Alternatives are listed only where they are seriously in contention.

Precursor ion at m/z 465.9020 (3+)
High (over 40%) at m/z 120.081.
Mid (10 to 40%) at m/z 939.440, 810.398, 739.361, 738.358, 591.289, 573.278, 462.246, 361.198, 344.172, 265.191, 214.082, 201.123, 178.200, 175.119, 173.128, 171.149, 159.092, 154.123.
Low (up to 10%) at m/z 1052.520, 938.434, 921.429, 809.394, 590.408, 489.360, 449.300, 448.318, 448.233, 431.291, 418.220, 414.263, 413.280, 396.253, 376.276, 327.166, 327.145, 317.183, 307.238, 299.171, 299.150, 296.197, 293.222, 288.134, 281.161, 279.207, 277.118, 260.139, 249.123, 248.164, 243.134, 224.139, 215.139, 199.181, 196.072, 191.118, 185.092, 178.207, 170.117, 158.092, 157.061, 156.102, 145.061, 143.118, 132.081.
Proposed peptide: GSSLIEAFETWR
Probability: 0.99
Chemical formula: C63H94N16O20; Precursor mass error: +0.8 ppm; Protein match: Dihydropyrimidinase (Dpys, Q9EQF5); Position in protein: 107-118; Species: Mus musculus; Observed mass: 1394.684 Da
Fragment annotation:
175.119  y1
361.198  y2
462.246  y3
591.289  y4
738.358  y5
809.394  y6
938.434  y7
145.061  b2
158.092  y1-NH3
344.172  y2-NH3
573.278  y4-H2O
214.082  b3-H2O
327.166  b4-H2O
173.128  SL-CO internal
201.123  SL internal
215.139  IE-CO internal
243.134  IE internal
249.123  FE-CO internal
260.139  TW-CO internal
277.118  FE internal
288.134  TW internal
120.081  imm. F
159.092  imm. W

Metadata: The biological source of the sample is Mus musculus. Recorded for this sample: run type: fraction series; material: liver; genotype: Hlcs floxed; time: 24 h fasted; tmt mix: eGFP-injected control and iCre-injected Hlcs liver knockout; fraction: 16. The protein sample was treated with trypsin for digestion. Spectra were acquired by HCD fragmentation; the instrument was Orbitrap Fusion Lumos.